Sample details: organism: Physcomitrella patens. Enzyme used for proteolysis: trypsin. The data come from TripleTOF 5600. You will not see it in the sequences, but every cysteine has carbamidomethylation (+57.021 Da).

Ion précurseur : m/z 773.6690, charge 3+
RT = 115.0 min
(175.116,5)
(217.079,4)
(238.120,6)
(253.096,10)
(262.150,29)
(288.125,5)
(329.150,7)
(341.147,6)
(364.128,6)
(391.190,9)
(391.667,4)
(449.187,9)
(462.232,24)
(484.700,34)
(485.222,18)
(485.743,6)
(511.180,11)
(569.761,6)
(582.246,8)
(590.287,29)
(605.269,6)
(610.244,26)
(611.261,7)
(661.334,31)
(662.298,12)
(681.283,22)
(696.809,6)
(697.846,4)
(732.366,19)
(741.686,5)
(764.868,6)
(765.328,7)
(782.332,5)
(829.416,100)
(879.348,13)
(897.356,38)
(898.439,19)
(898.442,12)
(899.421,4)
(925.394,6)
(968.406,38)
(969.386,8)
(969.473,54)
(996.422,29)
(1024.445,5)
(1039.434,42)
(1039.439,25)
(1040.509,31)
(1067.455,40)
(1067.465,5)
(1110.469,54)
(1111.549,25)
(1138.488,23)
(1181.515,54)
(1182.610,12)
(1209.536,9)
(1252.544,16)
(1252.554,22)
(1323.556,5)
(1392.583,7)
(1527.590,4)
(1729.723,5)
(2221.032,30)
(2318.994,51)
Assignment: HDEEVATDAAAAAAS[+79.9663]PAAQAESR (confidence 99%)
PTMs: phosphorylation on S15
Elemental formula: C90H144N29O41P
Mass error: +1.7 ppm
Explained intensity: 83%
Bond coverage: 20 of 22
Order taken from the database: H1-D2
Ions assigned:
| m/z | ion |
|---|---|
| 175.116 | y1 +R |
| 262.150 | y2 +S |
| 391.190 | y3 +E |
| 462.232 | y4 +A |
| 590.287 | y5 +Q |
| 661.334 | y6 +A |
| 732.366 | y7 +A |
| 829.416 | y8 +P |
| 996.422 | y9 +S[+79.9663] |
| 1067.455 | y10 +A |
| 1138.488 | y11 +A |
| 1209.536 | y12 +A |
| 605.269 | y12²⁺ |
| 253.096 | b2 +HD |
| 511.180 | b4 +EE |
| 610.244 | b5 +V |
| 681.283 | b6 +A |
| 341.147 | b6²⁺ |
| 782.332 | b7 +T |
| 391.667 | b7²⁺ |
| 897.356 | b8 +D |
| 449.187 | b8²⁺ |
| 968.406 | b9 +A |
| 484.700 | b9²⁺ |
| 1039.434 | b10 +A |
| 1110.469 | b11 +A |
| 1181.515 | b12 +A |
| 1252.544 | b13 +A |
| 1323.556 | b14 +A |
| 662.298 | b14²⁺ |
| 1729.723 | b18 |
| 898.439 | y9-H3PO4 |
| 969.473 | y10-H3PO4 |
| 1040.509 | y11-H3PO4 |
| 1111.549 | y12-H3PO4 |
| 1182.610 | y13-H3PO4 |
| 364.128 | b3-H2O |
| 879.348 | b8-H2O |
| 582.246 | b12-H2O²⁺ |
| 1392.583 | b15-H3PO4 |
| 696.809 | b15-H3PO4²⁺ |
| 2318.994 | parent |